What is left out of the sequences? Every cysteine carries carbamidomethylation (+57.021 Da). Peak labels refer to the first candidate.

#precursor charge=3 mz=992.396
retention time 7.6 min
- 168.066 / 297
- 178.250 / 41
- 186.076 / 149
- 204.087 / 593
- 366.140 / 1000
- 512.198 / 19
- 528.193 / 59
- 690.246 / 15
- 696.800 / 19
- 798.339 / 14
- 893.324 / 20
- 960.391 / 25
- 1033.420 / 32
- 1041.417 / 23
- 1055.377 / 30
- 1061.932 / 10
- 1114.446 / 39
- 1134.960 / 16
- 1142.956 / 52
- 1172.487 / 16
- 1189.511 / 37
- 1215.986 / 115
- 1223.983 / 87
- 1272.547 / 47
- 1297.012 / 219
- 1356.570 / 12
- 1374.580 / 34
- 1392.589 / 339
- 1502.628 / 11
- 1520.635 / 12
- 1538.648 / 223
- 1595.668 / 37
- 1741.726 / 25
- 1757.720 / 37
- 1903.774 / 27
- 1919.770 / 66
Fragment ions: no ion series assigned
Leading candidate: unidentified
Precursor neutral mass: 2974.166 Da

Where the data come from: The biological material was derived from Homo sapiens. Cleavage enzyme: trypsin. How were the spectra acquired? On Orbitrap Fusion Lumos, using HCD.